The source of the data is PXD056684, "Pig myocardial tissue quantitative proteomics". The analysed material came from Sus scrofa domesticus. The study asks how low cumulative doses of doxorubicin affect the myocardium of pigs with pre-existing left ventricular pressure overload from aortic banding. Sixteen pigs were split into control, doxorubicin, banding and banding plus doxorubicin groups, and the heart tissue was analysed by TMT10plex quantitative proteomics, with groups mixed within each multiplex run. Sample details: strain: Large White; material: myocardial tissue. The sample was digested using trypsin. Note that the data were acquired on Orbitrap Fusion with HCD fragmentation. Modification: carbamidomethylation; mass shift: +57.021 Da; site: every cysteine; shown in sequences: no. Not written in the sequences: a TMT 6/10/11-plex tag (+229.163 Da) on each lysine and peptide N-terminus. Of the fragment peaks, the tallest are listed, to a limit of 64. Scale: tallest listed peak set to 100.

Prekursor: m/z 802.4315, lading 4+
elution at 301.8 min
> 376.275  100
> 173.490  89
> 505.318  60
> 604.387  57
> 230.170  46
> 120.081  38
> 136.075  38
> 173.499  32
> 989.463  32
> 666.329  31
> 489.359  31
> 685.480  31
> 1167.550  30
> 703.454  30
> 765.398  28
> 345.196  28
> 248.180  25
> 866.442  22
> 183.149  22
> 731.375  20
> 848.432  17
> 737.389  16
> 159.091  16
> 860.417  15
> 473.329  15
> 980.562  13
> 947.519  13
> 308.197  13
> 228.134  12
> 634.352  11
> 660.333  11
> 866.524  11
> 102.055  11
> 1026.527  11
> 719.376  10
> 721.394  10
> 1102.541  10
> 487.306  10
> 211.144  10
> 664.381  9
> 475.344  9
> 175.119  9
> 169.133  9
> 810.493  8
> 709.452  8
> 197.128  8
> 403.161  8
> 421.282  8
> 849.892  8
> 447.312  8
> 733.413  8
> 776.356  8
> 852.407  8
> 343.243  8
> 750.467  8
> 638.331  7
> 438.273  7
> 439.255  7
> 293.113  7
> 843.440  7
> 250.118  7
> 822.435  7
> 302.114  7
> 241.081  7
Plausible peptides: {"N(+0.98)SAYVTWDPPIIDGGSPIINYVVEK": "90%"}
Mods: deamidation on N1 | Precursor error: +0.5 ppm | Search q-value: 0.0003 | Order taken from the database: S2-Y4, W7-D8, P9-I19
Peak identities:
* 102.055 = imm. E
* 136.075 = imm. Y
* 159.091 = imm. W
* 183.149 = int(PI-CO)
* 211.144 = int(PI)
* 228.134 = int(IN)
* 230.170 = whole tag
* 302.114 = int(WD)
* 308.197 = int(PPI)
* 345.196 = b1
* 376.275 = y1
* 403.161 = int(TWD)
* 421.282 = int(PPII)
* 438.273 = int(PIIN)
* 439.255 = int(PIID)
* 487.306 = y2-H2O
* 505.318 = y2
* 604.387 = y3
* 638.331 = a4
* 666.329 = b4
* 703.454 = y4
* 765.398 = b5
* 848.432 = b6-H2O
* 866.442 = b6
* 866.524 = y5
* 980.562 = y6
* 1167.550 = b8